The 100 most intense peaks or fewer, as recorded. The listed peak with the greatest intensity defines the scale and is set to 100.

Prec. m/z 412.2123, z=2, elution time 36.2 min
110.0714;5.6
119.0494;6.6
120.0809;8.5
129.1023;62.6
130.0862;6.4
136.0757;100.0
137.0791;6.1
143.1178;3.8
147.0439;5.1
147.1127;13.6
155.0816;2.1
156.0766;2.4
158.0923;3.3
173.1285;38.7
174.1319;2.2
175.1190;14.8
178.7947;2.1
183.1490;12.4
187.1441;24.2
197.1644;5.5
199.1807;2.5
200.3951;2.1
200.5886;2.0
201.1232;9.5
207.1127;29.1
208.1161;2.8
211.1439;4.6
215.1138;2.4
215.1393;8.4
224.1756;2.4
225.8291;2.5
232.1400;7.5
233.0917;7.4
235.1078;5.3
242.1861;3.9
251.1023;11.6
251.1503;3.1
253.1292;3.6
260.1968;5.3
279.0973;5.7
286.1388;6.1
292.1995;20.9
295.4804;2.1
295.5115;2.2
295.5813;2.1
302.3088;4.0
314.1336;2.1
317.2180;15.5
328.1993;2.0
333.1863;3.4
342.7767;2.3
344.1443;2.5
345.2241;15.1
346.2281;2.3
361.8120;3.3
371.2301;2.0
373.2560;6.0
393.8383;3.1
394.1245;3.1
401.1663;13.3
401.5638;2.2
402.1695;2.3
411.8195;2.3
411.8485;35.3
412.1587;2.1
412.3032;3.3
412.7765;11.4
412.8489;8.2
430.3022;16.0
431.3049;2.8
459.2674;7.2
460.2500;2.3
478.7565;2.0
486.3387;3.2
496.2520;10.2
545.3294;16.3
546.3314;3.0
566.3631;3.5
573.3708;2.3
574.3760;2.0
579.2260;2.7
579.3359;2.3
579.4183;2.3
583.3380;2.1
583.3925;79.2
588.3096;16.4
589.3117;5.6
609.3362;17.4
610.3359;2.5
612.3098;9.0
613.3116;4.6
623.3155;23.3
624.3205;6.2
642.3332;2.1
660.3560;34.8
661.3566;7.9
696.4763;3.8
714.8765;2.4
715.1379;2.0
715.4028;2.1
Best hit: YDDIGIK
Est. probability: 99%
Modified residues: none | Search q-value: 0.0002 | Taxon: Phaffia rhodozyma
Ions assigned: 129.1023 y1-H2O | 130.0862 y1-NH3 | 136.0757 immonium Y | 137.0791 immonium Y isotope | 147.1127 y1 | 242.1861 y2-H2O | 251.1023 a2 | 260.1968 y2 | 279.0973 b2 | 286.1388 internal DIG | 317.2180 y3 | 344.1443 internal DDI | 394.1245 b3 | 401.1663 internal DDIG | 402.1695 internal DDIG isotope | 430.3022 y4 | 431.3049 y4 isotope | 545.3294 y5 | 546.3314 y5 isotope | 660.3560 y6 | 661.3566 y6 isotope

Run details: Sample: Phaffia rhodozyma. The study asks how the E3 ubiquitin ligase PTR1 regulates carotenoid, sterol and lipid metabolism in the astaxanthin-producing yeast Xanthophyllomyces dendrorhous. Ubiquitinated peptides from wild-type strain CBS 6938 cells were compared with those from a PTR1-disrupted mutant. Experimental condition: strain: CBS 6938; genotype: wild type; material: cells; time: 12 h culture; extract: K-ε-GG ubiquitin remnant peptide enrichment. The peptides result from digestion with trypsin. These are HCD spectra acquired on Q Exactive HF-X.